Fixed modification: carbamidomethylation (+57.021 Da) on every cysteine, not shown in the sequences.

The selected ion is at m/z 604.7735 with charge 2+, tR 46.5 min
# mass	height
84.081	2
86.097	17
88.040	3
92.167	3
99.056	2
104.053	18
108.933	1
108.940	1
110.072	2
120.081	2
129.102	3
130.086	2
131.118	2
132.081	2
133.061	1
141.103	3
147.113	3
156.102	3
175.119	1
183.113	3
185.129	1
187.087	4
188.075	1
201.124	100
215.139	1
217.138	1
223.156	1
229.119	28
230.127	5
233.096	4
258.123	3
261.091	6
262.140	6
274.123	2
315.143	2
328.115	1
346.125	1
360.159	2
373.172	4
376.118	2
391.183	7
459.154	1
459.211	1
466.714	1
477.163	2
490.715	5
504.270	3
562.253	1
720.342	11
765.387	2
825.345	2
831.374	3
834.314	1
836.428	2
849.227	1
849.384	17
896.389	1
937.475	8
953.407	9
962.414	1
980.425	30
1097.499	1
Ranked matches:
1. DIMEDTIEDK - secure
Mods: none | Chemical formula: C49H81N11O22S | Calculated mass: 1207.5278 Da | Protein: Syntaxin-binding protein 1 (Stxbp1, O08599) | Protein's organism: Mus musculus | Measured neutral mass: 1207.532 Da
Matched peaks: a2 = 201.12, y8 = 980.43, b2 = 229.12, imm. M = 104.05, imm. L/I = 86.10, y7 = 849.38, y6 = 720.34, y3 = 391.18, y2 = 262.14, internal ME = 261.09, y8(2+) = 490.72, y3-H2O = 373.17, internal ME-CO = 233.10, y1 = 147.11, a1 = 88.04, y7-H2O = 831.37, y4 = 504.27, y1-H2O = 129.10, internal MED = 376.12, b3 = 360.16, y1-NH3 = 130.09, imm. K-NH3 = 84.08, internal MEDT = 477.16, y8-H2O = 962.41, internal EDT = 346.13, internal EDTI = 459.21, internal EDT-H2O = 328.12, internal TI = 215.14

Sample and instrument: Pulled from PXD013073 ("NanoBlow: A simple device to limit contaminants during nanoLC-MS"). The sample was prepared from Mus musculus. The sample: material: brain tryptic digest; dose: 100 ng peptide injected. Proteolytic enzyme: trypsin. Which instrument and fragmentation? Q Exactive and HCD.